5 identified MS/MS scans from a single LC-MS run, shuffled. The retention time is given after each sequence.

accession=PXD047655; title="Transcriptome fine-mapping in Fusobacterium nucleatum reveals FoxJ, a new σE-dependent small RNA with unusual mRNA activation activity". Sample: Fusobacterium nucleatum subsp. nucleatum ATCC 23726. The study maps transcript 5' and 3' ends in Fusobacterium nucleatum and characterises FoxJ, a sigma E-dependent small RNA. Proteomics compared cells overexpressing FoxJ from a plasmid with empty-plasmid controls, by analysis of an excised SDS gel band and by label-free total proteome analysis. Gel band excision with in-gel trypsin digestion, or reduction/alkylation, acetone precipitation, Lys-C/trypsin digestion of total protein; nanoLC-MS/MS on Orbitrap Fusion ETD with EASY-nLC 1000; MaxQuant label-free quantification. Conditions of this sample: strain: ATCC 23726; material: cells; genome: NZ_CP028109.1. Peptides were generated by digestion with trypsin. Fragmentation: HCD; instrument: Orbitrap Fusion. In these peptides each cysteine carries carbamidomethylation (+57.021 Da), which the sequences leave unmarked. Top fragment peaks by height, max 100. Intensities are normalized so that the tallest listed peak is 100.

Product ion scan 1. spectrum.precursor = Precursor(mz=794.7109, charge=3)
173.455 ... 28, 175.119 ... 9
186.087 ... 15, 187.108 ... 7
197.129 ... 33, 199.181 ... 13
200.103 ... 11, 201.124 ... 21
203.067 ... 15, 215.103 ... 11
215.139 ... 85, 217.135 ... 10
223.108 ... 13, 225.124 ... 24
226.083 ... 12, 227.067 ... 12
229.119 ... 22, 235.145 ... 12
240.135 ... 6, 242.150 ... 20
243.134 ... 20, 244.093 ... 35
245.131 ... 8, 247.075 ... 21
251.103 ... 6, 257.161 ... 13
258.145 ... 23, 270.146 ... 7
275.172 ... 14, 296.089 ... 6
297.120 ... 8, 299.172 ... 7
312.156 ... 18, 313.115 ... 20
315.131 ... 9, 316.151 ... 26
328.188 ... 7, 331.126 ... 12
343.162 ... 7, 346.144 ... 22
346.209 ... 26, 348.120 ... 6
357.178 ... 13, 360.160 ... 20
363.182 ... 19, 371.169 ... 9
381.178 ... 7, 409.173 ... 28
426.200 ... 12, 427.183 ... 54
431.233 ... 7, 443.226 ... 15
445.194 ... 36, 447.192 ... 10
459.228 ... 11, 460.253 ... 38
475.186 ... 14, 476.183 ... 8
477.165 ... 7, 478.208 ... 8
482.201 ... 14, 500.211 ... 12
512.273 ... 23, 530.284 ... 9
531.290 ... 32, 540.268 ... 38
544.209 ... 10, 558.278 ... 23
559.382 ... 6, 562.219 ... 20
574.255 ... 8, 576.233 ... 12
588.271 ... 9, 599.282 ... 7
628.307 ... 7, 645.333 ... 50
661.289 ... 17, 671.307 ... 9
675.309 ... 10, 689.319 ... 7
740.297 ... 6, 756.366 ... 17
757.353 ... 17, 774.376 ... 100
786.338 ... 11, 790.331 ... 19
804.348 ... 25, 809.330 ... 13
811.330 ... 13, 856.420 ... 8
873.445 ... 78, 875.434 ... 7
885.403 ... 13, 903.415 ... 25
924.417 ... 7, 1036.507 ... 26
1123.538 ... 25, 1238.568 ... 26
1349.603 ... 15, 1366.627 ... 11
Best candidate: EISDIMDVIQDSYVENANAQK (confidence 0.99)
Marked peaks: 774.376 y7 | 215.139 a2 | 873.445 y8 | 427.183 b4-H2O | 645.333 y6 | 540.268 b5-H2O | 460.253 y4 | 445.194 b4 | 244.093 QD internal | 531.290 y5 | 346.209 y3 | 1238.568 y11 | 316.151 ISD internal | 1036.507 y9 | 903.415 b8 | 804.348 b7 | 1123.538 y10 | 225.124 b2-H2O | 258.145 y2-NH3 | 558.278 b5 | 346.144 MDV internal | 229.119 DI internal | 247.075 MD internal | 201.124 IS internal | 313.115 QDS-H2O internal | 242.150 IQ internal | 243.134 b2 | 360.160 DIM internal | 312.156 b3-H2O | 756.366 y7-H2O | 757.353 y7-NH3 | 1349.603 y12-NH3 | 443.226 y4-NH3 | 186.087 NA internal | 203.067 SD internal | 275.172 y2 | 475.186 DIMD internal | 885.403 b8-H2O | 257.161 y2-H2O | 357.178 IQD internal | 223.108 SY-CO internal | 331.126 QDS internal | 200.103 AQ internal | 459.228 IMDV internal | 786.338 b7-H2O | 1366.627 y12 | 215.103 DV internal | 447.192 SDIM internal | 217.135 IM-CO internal | 675.309 y12-NH3²⁺ | 315.131 ENA internal | 671.307 b6-H2O | 530.284 a5 | 371.169 NANA internal | 856.420 y8-NH3 | 297.120 ENA-H2O internal | 245.131 IM internal | 628.307 y6-NH3 | 689.319 b6 | 187.108 DV-CO internal | 328.188 DVI internal | 343.162 VEN internal | 251.103 SY internal
Retention time: 115.9 min

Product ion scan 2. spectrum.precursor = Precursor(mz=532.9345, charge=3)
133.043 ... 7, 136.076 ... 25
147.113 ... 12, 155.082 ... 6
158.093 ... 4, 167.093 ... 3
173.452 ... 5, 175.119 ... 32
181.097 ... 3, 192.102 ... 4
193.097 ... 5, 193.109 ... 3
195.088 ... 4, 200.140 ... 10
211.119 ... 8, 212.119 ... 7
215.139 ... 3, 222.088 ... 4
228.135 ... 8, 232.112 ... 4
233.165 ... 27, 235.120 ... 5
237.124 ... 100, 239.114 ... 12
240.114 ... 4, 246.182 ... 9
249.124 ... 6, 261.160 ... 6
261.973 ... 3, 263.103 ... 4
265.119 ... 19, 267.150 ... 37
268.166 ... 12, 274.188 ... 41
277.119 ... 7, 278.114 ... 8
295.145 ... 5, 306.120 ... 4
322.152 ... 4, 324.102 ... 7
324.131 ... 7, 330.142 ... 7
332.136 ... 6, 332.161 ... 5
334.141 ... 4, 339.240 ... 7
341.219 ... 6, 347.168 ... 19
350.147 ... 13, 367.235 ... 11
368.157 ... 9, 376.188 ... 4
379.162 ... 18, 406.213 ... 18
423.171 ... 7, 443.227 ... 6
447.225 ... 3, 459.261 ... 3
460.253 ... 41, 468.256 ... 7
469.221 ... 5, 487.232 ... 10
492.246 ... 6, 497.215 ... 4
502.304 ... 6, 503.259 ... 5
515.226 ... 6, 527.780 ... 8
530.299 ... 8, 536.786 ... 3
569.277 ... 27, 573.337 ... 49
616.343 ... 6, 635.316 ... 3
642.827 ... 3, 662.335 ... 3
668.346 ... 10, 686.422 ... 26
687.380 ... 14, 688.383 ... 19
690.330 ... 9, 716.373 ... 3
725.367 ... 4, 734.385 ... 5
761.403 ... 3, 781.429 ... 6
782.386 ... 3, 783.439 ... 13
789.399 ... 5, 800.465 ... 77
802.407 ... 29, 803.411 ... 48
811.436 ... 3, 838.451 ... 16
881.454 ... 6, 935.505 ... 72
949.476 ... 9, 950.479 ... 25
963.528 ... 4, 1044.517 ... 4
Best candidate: FFETHPGLVYCVK (confidence 0.99)
Marked peaks: 935.505 y8 | 267.150 a2 | 569.277 y4 | 136.076 immonium Y | 406.213 y3 | 838.451 y7 | 350.147 ETH-H2O internal | 147.113 y1 | 268.166 PGL internal | 367.235 PGLV internal | 668.346 y5 | 368.157 ETH internal | 690.330 PGLVYC internal | 246.182 y2 | 530.299 PGLVY internal | 133.043 immonium C(cam) | 423.171 VYC internal | 468.256 y8²⁺ | 515.226 FETH internal | 781.429 y6 | 295.145 b2 | 725.367 y12²⁺ | 536.786 y9²⁺ | 642.827 y11-H2O²⁺
Looks chimeric with: IFDALNDVR (2+), giving 175.119 y1 | 261.160 b2 | 274.188 y2 | 376.188 b3 | 447.225 b4 | 503.259 y4 | 616.343 y5 | 687.380 y6 | 802.407 y7 | 949.476 y8
Retention time: 77.8 min

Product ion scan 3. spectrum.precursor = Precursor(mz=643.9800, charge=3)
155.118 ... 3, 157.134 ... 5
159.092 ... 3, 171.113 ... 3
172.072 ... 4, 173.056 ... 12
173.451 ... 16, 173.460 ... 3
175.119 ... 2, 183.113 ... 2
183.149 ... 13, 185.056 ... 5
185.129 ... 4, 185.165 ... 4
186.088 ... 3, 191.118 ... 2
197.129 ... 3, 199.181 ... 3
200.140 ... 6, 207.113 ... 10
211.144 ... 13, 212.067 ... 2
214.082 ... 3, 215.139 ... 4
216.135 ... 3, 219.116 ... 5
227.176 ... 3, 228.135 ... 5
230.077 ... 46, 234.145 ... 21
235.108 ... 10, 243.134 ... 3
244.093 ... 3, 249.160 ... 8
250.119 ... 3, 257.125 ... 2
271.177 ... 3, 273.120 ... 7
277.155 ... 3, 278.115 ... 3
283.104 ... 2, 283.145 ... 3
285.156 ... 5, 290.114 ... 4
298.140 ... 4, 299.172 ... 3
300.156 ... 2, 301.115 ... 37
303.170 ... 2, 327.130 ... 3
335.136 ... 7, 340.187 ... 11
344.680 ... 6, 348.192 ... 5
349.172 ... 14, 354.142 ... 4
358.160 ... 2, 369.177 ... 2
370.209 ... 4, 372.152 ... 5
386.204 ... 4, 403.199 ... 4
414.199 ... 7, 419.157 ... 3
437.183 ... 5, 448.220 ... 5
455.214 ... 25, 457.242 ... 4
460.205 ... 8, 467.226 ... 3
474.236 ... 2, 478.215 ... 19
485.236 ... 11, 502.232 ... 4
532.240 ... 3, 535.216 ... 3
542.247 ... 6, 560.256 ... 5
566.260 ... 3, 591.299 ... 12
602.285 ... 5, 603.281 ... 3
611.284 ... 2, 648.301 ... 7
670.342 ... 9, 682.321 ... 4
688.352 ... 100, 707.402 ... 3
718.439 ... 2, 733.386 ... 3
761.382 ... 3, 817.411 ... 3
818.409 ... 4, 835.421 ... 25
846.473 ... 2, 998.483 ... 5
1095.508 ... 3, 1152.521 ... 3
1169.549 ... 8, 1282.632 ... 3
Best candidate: DGGAIAYLGNYFPLEDSK (confidence 0.99)
Marked peaks: 688.352 y6 | 230.077 b3 | 301.115 b4 | 835.421 y7 | 455.214 PLED internal | 234.145 y2 | 478.215 y4 | 349.172 y3 | 183.149 PL-CO internal | 211.144 PL internal | 173.056 b2 | 591.299 y5 | 340.187 PLE internal | 485.236 b6 | 235.108 AY internal | 207.113 AY-CO internal | 670.342 y6-H2O | 1169.549 y10 | 460.205 y4-H2O | 249.160 YL-CO internal | 273.120 a4 | 648.301 b7 | 335.136 GNY internal | 414.199 b5 | 344.680 y6²⁺ | 542.247 PLEDS internal | 285.156 LGN internal | 998.483 y8 | 448.220 YLGN internal | 348.192 IAY internal | 157.134 AI-CO internal | 386.204 a5 | 215.139 LE-CO internal | 185.129 AI internal | 172.072 GN internal | 818.409 b9 | 457.242 a6 | 299.172 GGAI internal | 1152.521 y10-NH3 | 250.119 NY-CO internal | 243.134 LE internal | 216.135 y2-H2O | 733.386 a8 | 1282.632 y11 | 467.226 b6-H2O | 817.411 y7-H2O | 171.113 LG internal | 1095.508 b11 | 761.382 b8 | 277.155 YL internal | 186.088 GGA internal | 278.115 NY internal | 212.067 b3-H2O | 283.104 b4-H2O | 358.160 LED internal
Retention time: 114.9 min

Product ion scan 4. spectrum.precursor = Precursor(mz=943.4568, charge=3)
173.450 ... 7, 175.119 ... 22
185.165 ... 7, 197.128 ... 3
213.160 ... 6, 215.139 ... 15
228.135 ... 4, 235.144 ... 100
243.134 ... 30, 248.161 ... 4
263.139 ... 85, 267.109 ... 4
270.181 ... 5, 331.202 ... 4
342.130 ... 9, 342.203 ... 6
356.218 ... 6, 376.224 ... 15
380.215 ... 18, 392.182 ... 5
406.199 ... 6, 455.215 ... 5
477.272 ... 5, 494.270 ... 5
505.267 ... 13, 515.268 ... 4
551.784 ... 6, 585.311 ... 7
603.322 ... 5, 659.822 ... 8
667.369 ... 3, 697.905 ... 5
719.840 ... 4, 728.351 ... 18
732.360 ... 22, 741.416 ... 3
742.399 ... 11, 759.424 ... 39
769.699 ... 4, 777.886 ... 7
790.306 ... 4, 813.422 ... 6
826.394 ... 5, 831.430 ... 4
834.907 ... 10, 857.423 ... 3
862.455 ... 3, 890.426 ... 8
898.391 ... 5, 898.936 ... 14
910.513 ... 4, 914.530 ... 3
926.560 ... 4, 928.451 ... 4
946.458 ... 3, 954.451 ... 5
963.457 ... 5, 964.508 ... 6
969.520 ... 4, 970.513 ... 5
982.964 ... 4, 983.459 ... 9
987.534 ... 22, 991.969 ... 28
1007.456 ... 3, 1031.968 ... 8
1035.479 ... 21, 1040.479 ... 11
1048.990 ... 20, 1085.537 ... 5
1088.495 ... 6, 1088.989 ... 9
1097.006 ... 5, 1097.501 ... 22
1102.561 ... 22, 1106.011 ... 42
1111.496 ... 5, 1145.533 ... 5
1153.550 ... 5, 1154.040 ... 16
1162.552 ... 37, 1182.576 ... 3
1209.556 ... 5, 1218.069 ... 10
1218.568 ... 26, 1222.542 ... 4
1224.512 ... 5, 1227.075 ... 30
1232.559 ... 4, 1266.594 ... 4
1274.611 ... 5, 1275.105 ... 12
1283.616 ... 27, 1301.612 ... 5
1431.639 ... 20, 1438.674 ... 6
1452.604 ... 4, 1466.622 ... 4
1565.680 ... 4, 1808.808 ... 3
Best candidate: YVIELNNGEQNVHTDDIDNLSNRR (confidence 0.99)
Marked peaks: 235.144 a2 | 263.139 b2 | 1106.011 y19²⁺ | 759.424 y6 | 1162.552 y20²⁺ | 1227.075 y21²⁺ | 243.134 IE internal | 991.969 y17²⁺ | 1283.616 y22²⁺ | 1218.568 y21-NH3²⁺ | 1102.561 y9 | 175.119 y1 | 1097.501 y19-NH3²⁺ | 987.534 y8 | 1035.479 b18²⁺ | 1048.990 y18²⁺ | 728.351 y12²⁺ | 380.215 y6²⁺ | 1154.040 y20-NH3²⁺ | 376.224 b3 | 215.139 IE-CO internal | 898.936 y15²⁺ | 505.267 b4 | 1275.105 y22-NH3²⁺ | 1040.479 y18-NH3²⁺ | 742.399 y6-NH3 | 1218.069 y21-H2O²⁺ | 834.907 y14²⁺ | 983.459 y17-NH3²⁺ | 890.426 y15-NH3²⁺ | 659.822 y11²⁺ | 777.886 y13²⁺ | 185.165 VI-CO internal | 213.160 VI internal | 342.203 VIE internal | 1438.674 y12-NH3 | 551.784 y9²⁺ | 356.218 IEL internal | 963.457 y16²⁺ | 970.513 y8-NH3 | 494.270 y8²⁺ | 1153.550 y20-H2O²⁺ | 1085.537 y9-NH3 | 477.272 a4 | 1301.612 y11-NH3 | 1274.611 b11 | 954.451 y16-H2O²⁺ | 1097.006 y19-H2O²⁺ | 826.394 y14-NH3²⁺ | 228.135 LN internal | 982.964 y17-H2O²⁺ | 719.840 y12-NH3²⁺ | 969.520 y8-H2O | 515.268 y4-NH3 | 857.423 y7-NH3 | 741.416 y6-H2O
Retention time: 74.4 min

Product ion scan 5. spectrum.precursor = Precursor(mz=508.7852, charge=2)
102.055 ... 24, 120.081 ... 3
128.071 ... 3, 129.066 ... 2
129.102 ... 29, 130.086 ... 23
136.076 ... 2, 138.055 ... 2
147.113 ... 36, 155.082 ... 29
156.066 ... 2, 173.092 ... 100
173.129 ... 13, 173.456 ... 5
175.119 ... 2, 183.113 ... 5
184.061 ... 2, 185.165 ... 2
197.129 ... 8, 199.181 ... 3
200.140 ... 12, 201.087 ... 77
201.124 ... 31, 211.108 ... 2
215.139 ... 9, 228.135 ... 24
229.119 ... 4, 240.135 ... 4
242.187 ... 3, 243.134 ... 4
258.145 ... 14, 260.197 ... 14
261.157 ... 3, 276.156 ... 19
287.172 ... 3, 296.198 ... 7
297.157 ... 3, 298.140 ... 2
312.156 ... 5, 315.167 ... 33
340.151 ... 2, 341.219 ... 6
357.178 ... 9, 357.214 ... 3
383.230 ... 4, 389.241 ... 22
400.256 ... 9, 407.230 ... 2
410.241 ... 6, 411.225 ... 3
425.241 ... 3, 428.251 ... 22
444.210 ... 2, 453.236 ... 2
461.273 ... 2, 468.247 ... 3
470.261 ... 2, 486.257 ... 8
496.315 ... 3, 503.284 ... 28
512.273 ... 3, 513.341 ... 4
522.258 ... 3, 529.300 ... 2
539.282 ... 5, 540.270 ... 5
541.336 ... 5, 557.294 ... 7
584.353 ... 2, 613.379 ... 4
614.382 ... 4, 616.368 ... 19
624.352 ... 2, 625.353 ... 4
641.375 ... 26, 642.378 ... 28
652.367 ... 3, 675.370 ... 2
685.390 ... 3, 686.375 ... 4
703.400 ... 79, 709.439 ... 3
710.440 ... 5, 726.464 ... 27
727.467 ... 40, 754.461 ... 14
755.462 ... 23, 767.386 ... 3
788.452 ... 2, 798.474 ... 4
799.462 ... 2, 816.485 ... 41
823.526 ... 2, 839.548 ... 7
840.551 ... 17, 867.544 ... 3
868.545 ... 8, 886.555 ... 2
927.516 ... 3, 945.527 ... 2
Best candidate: AEISLNLEK (confidence 0.99)
Marked peaks: 173.092 a2 | 703.400 y6 | 201.087 b2 | 816.485 y7 | 147.113 y1 | 315.167 SLN internal | 201.124 IS internal | 129.102 y1-H2O | 503.284 y4 | 228.135 LN internal | 102.055 immonium E | 130.086 y1-NH3 | 389.241 y3 | 428.251 ISLN internal | 616.368 y5 | 276.156 y2 | 258.145 y2-H2O | 173.129 IS-CO internal | 200.140 LN-CO internal | 357.178 NLE internal | 215.139 EI-CO internal | 486.257 y4-NH3 | 341.219 LNL internal | 183.113 IS-H2O internal | 243.134 EI internal | 686.375 y6-NH3 | 798.474 y7-H2O | 297.157 SLN-H2O internal | 685.390 y6-H2O | 927.516 y8-H2O | 945.527 y8 | 799.462 y7-NH3 | 470.261 LNLE internal
Looks chimeric with: RLGSLGGILK (2+), giving 260.197 y2 | 584.353 b6 | 641.375 b7 | 754.461 b8 | 867.544 b9
Retention time: 70.1 min